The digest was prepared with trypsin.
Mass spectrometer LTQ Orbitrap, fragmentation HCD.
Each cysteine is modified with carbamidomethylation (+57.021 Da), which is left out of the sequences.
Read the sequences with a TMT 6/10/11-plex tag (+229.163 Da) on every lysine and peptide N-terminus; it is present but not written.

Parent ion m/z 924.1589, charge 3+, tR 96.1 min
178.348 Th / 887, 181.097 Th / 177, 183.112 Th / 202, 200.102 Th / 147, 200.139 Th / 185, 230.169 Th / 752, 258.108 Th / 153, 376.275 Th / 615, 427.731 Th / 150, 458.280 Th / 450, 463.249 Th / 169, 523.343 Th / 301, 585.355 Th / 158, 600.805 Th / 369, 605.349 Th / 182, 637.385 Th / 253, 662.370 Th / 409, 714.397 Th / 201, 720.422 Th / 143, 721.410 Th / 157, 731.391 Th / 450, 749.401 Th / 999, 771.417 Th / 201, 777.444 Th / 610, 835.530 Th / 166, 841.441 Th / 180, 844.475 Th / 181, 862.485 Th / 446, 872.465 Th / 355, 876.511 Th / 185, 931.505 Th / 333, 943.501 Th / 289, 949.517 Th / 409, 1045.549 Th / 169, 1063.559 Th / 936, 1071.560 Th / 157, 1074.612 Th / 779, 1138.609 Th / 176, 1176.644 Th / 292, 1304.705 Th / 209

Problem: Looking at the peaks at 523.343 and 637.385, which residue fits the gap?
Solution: Gap of 114.042 observed, consistent with residue mass 114.043 for asparagine (N).

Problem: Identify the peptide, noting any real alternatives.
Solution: LDFGSLSNLQVTQPTVGM[Oxidation]NFK, 90%

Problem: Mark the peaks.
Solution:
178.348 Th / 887 n/a, 181.097 Th / 177 n/a, 183.112 Th / 202 n/a, 200.102 Th / 147 n/a, 200.139 Th / 185 n/a, 230.169 Th / 752 whole tag, 258.108 Th / 153 n/a, 376.275 Th / 615 y1+, 427.731 Th / 150 n/a, 458.280 Th / 450 b2+, 463.249 Th / 169 n/a, 523.343 Th / 301 y2+, 585.355 Th / 158 n/a, 600.805 Th / 369 n/a, 605.349 Th / 182 b3+, 637.385 Th / 253 y3+, 662.370 Th / 409 b4+, 714.397 Th / 201 n/a, 720.422 Th / 143 y4-CH4SO+, 721.410 Th / 157 a5+, 731.391 Th / 450 b5-H2O+, 749.401 Th / 999 b5+, 771.417 Th / 201 n/a, 777.444 Th / 610 y5-CH4SO+, 835.530 Th / 166 n/a, 841.441 Th / 180 y5+, 844.475 Th / 181 b6-H2O+, 862.485 Th / 446 b6+, 872.465 Th / 355 n/a, 876.511 Th / 185 y6-CH4SO+, 931.505 Th / 333 b7-H2O+, 943.501 Th / 289 n/a, 949.517 Th / 409 b7+, 1045.549 Th / 169 b8-H2O+, 1063.559 Th / 936 b8+, 1071.560 Th / 157 n/a, 1074.612 Th / 779 y8-CH4SO+, 1138.609 Th / 176 y8+, 1176.644 Th / 292 b9+, 1304.705 Th / 209 b10+

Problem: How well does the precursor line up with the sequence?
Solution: Since the calculated m/z is 924.1665, the error works out to -8.2 ppm.

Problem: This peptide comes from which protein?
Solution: Small ribosomal subunit protein eS17 (RPS17, P08708, Homo sapiens), residues 109 to 129 (shared; other genes: 1).

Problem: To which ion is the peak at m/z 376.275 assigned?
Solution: The signal at m/z 376.275 corresponds to y1+, namely the last residue (K), charge 1+.